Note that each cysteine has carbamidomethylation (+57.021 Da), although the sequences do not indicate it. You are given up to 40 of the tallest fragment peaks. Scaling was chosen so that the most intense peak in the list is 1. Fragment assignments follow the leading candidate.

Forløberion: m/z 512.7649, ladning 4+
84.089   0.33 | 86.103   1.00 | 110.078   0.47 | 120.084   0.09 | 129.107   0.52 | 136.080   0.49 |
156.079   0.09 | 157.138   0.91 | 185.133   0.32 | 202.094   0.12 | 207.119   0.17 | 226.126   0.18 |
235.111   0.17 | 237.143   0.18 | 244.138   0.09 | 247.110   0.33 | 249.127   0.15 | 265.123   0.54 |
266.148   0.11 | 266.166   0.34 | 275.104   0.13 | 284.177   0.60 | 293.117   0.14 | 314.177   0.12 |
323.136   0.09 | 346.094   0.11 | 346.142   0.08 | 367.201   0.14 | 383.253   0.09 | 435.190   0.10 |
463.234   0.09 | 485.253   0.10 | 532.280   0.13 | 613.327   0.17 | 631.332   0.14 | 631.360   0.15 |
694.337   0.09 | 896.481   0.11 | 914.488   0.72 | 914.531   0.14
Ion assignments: y2 at 284.177; y3 at 383.253; y5 at 631.360; y6 3+ at 244.138; y8 at 914.488; b2 at 185.133; b3 at 314.177; y1-H2O at 129.107; y2-H2O at 266.166; y5-H2O at 613.327; y8-H2O at 896.481; a2 at 157.138; YAID internal at 463.234; TFVH internal at 485.253; PSVTF internal at 532.280; imm(F) at 120.084; imm(Y) at 136.080
Sequence: AIEYAIDNDKPSVTFVHK via the M+1 peak
P(correct): 0.55
Next best: AIEYAIDN[+0.9840]DKPSVTFVHK, 0.30; other, 0.15
Protein: Isocitrate dehydrogenase [NADP] (icd, P56063) | Residues: 222-239 | Taxon: Helicobacter pylori | Observed mass: 2047.030 Da (M+1 peak)

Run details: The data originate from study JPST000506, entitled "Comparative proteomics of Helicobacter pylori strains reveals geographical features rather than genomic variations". Sample details: organism: Helicobacter pylori. Proteolysis: trypsin.